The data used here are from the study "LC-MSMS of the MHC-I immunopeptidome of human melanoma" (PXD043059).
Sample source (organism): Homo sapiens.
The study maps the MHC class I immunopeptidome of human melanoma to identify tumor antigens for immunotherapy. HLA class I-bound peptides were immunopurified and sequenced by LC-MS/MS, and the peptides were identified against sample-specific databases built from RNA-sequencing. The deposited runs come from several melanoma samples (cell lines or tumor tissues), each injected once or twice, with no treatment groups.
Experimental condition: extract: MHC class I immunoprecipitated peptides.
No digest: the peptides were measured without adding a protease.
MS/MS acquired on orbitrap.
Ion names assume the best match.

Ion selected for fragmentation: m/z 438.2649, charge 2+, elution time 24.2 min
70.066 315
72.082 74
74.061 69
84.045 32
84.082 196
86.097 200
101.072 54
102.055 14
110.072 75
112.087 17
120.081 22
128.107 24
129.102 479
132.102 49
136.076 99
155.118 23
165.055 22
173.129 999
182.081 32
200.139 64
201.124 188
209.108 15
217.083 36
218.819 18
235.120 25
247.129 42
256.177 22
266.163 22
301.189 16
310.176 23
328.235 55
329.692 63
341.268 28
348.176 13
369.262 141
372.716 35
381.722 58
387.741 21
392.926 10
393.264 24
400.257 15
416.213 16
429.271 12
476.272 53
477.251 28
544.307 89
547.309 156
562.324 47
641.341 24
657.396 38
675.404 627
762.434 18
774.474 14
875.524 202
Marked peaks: {"132.102": "y1 +L", "247.129": "y2 +D", "348.176": "y3 +T", "476.272": "y4 +K", "547.309": "y5 +A", "675.404": "y6 +K", "774.474": "y7 +V", "387.741": "y7++", "201.124": "b2 +TV", "400.257": "b4 +KA", "372.716": "b7++ +KTD", "657.396": "y6-H2O", "329.692": "y6-NH3++", "74.061": "a1", "173.129": "a2", "875.524": "p", "200.139": "internal KA", "217.083": "internal TD", "301.189": "internal AKT", "328.235": "internal KAK", "416.213": "internal AKTD", "72.082": "immonium V", "84.082": "immonium K-NH3", "86.097": "immonium L/I"}
Best hit: TVKAKTDL
Estimated confidence: very strong, 99%
Alternative assignments: -
PTMs: none; Elemental formula: C38H70N10O13; Explained intensity: 64%; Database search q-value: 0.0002; Protein match: cAMP-dependent protein kinase type I-beta regulatory subunit (PRKAR1B, P31321); Location: 214-221; Organism: Homo sapiens; Order taken from the database: none